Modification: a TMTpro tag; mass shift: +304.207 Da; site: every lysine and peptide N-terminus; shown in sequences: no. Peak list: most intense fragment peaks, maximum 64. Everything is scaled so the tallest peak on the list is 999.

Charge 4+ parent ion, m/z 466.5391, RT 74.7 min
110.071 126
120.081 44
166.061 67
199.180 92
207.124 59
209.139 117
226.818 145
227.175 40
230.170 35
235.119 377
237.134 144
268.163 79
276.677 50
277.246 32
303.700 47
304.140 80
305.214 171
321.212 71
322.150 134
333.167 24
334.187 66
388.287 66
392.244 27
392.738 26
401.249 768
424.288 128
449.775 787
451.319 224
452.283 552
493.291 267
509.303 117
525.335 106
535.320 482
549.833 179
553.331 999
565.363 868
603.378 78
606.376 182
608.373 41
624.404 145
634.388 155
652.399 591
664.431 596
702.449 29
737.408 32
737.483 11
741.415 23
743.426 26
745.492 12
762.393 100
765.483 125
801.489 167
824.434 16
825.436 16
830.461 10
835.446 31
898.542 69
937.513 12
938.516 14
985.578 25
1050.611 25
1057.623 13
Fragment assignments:
y1 451.319
y2 565.363
y3 664.431
y4 801.489
y4++ 401.249
y5 898.542
y5++ 449.775
y6 985.578
y6++ 493.291
y7++ 549.833
y8++ 606.376
b1 452.283
b2 553.331
b3 652.399
b4 765.483
y4-NH3++ 392.738
b2-H2O 535.320
b3-H2O 634.388
a1 424.288
a2 525.335
a3 624.404
a4 737.483
internal LI-CO 199.180
internal PH-CO 207.124
internal HV-CO 209.139
internal LI 227.175
internal PH 235.119
internal HV 237.134
internal SPH-H2O 304.140
internal SPH 322.150
internal PHV 334.187
imm(H) 110.071
imm(F) 120.081
intact tag 305.214
Candidate: FTVLISPHVNK (confident)
Chemical formula: C75[13C]14H145N17[15N]4O21 | Calculated mass: 1862.1275 Da | Error: -0.1 ppm | Share of listed intensity explained: 88% | Backbone bonds with an ion: 10 of 10

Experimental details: Digestion protease: trypsin. The spectra were recorded on Orbitrap Fusion Lumos.